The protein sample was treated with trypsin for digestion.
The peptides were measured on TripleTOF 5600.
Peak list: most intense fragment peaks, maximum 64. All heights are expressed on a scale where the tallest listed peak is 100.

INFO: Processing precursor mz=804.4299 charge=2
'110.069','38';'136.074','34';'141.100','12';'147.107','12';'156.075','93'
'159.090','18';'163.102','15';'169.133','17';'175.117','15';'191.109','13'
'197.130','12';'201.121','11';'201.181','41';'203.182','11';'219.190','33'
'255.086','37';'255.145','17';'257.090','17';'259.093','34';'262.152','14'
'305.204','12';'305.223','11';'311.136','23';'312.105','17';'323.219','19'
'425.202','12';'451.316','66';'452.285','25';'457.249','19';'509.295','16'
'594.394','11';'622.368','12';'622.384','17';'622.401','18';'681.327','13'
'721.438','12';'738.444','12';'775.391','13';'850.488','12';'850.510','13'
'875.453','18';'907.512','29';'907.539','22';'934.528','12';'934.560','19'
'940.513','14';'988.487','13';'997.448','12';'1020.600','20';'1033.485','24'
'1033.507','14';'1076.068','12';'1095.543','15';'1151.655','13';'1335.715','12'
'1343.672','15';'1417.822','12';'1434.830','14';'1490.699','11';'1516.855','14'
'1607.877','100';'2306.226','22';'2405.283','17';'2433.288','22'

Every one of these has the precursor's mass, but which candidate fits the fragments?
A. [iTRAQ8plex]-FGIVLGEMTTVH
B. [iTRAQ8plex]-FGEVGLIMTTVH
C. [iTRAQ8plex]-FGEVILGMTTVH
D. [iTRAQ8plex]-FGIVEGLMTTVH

Candidate D: [iTRAQ8plex]-FGIVEGLMTTVH.

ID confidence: confident
Fragment matches:
1607.877	p+
156.075	y1+
110.069	Imm-H
907.512	b6+
452.285	b1+
1020.600	b7+
457.249	y4+
255.145	y2+
622.384	b3+
509.295	b2+
1151.655	b8+
850.488	b5+
1335.715	b10-H2O+
594.394	a3+